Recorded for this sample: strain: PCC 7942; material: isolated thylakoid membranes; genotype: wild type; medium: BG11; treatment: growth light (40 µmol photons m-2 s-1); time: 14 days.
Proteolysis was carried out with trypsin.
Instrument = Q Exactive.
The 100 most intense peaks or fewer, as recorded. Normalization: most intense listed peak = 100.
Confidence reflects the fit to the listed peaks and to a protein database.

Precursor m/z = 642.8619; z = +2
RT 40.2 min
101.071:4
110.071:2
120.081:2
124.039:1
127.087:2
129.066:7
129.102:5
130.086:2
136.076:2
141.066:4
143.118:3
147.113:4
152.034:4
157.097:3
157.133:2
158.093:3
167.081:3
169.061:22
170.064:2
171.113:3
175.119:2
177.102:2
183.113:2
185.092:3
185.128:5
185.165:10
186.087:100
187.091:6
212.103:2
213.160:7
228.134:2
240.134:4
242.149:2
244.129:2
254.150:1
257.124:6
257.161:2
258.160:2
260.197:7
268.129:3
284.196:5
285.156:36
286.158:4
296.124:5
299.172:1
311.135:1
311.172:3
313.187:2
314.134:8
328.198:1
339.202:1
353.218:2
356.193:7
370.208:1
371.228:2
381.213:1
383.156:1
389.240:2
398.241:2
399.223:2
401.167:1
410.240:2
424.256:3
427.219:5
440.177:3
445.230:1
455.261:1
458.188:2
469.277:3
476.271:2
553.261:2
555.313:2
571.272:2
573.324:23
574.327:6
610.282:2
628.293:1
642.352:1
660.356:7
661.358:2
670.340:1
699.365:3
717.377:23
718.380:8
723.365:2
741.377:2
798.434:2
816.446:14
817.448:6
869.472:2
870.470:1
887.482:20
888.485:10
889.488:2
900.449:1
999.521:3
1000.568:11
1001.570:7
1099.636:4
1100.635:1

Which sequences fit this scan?
GQVIAVGSPSELK (near certain)

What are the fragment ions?
147.11 -> y1 | 260.20 -> y2 | 389.24 -> y3 | 476.27 -> y4 | 573.32 -> y5 | 660.36 -> y6 | 717.38 -> y7 | 816.45 -> y8 | 887.48 -> y9 | 1000.57 -> y10 | 1099.64 -> y11 | 186.09 -> b2 | 285.16 -> b3 | 398.24 -> b4 | 469.28 -> b5 | 129.10 -> y1-H2O | 130.09 -> y1-NH3 | 371.23 -> y3-H2O | 555.31 -> y5-H2O | 699.37 -> y7-H2O | 798.43 -> y8-H2O | 869.47 -> y9-H2O | 169.06 -> b2-NH3 | 268.13 -> b3-NH3 | 381.21 -> b4-NH3 | 158.09 -> a2 | 257.16 -> a3 | 143.12 -> internal AV-CO | 157.10 -> internal VG | 157.13 -> internal IA-CO | 167.08 -> internal SP-H2O | 171.11 -> internal AV | 185.09 -> internal SP | 185.13 -> internal IA | 185.17 -> internal VI-CO | 213.16 -> internal VI | 228.13 -> internal QV | 244.13 -> internal VGS | 284.20 -> internal VIA | 296.12 -> internal PSE-H2O | 314.13 -> internal PSE | 401.17 -> internal SPSE | 427.22 -> internal PSEL | 101.07 -> Q immonium | 170.06 -> b2-NH3 isotope | 187.09 -> b2 isotope | 286.16 -> b3 isotope | 574.33 -> y5 isotope | 661.36 -> y6 isotope | 718.38 -> y7 isotope | 817.45 -> y8 isotope | 870.47 -> y9-H2O isotope | 888.49 -> y9 isotope | 889.49 -> y9 2nd isotope | 1001.57 -> y10 isotope | 1100.64 -> y11 isotope

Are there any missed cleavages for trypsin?
Missed sites: 0.

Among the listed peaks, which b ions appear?
b2, b3, b4 and b5.